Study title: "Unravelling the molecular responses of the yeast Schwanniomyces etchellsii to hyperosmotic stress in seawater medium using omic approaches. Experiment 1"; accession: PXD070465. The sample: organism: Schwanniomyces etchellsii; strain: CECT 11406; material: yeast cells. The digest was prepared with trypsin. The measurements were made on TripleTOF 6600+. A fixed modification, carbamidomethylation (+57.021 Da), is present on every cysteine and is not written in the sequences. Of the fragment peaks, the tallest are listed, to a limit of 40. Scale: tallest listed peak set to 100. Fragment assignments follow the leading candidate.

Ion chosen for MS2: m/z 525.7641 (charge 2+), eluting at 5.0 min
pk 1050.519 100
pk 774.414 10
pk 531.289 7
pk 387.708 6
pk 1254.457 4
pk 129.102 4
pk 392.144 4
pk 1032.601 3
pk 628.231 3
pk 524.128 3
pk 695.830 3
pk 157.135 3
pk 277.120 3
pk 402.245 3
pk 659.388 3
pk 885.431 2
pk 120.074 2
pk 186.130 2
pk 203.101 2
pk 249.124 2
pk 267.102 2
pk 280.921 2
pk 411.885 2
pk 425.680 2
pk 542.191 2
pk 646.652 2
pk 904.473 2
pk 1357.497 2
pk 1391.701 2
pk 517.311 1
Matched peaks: 402.245 is y3+ +VQR, 531.289 is y4+ +E, 659.388 is y5+ +K, 774.414 is y6+ +D, 387.708 is y6++, 277.120 is b2+ +FE, 392.144 is b3+ +D, 885.431 is y7-H2O+, 249.124 is a2+, 1050.519 is prec+
Call: FEDKEVQR (prob. 99%)
Modified residues: none
Chemical formula: C45H71N13O16
Calculated mass: 1049.5142 Da
Precursor error: -0.5 ppm
Cleavages seen: 4 of 7